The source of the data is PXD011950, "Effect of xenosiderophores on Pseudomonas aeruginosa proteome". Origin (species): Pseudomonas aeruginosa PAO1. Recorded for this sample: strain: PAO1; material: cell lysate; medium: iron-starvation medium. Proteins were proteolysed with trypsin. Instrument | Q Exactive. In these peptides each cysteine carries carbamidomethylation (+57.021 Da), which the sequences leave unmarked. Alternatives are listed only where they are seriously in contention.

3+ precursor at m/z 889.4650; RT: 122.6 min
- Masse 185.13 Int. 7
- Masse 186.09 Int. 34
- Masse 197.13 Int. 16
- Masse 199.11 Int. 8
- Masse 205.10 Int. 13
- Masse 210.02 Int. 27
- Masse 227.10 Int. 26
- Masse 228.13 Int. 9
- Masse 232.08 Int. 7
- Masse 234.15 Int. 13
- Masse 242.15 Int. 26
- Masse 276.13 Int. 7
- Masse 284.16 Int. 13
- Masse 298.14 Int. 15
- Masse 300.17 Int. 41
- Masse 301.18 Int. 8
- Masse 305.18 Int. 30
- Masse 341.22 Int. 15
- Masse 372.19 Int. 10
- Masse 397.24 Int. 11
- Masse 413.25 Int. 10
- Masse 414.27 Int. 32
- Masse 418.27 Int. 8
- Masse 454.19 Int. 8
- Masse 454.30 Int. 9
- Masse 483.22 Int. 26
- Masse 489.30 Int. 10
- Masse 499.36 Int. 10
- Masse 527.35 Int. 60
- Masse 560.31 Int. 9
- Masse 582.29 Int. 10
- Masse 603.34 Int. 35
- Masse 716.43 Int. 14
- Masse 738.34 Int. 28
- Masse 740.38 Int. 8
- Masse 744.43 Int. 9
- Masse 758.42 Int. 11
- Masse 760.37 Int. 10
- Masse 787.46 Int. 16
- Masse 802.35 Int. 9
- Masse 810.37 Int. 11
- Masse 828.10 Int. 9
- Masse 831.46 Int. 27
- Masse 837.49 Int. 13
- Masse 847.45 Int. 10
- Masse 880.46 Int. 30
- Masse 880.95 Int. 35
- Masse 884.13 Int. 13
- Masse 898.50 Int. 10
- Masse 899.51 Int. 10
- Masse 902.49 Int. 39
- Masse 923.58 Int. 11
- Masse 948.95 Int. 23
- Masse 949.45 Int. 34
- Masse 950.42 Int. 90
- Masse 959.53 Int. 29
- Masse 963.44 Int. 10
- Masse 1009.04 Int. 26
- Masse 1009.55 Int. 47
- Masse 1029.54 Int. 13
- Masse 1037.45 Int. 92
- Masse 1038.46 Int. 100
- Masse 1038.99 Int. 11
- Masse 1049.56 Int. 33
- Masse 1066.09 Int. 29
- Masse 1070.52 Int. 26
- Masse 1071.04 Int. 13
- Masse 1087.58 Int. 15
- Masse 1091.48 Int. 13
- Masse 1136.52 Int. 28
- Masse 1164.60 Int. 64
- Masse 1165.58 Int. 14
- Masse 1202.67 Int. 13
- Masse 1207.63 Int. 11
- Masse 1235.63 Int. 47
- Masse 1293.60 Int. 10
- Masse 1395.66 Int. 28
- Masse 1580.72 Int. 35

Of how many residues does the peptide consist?
Number of residues: 25.

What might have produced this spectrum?
TKAIIPVSLYGQCADFDAINAIASK
Posterior probability: 0.99
Alternatives: none in contention

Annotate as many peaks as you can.
234.15 is y2, 305.18 is y3, 418.27 is y4, 489.30 is y5, 603.34 is y6, 716.43 is y7, 787.46 is y8, 902.49 is y9, 1049.56 is y10, 1164.60 is y11, 1235.63 is y12, 1395.66 is y13, 1580.72 is y15, 1070.52 is y20 2+, 301.18 is b3, 414.27 is b4, 527.35 is b5, 923.58 is b9, 963.44 is y18-H2O 2+, 284.16 is b3-NH3, 397.24 is b4-NH3, 499.36 is a5, 560.31 is int. PVSLY

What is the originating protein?
UDP-2-acetamido-2-deoxy-3-oxo-D-glucuronate aminotransferase (wbpE, Q9HZ76), residues 124 to 148.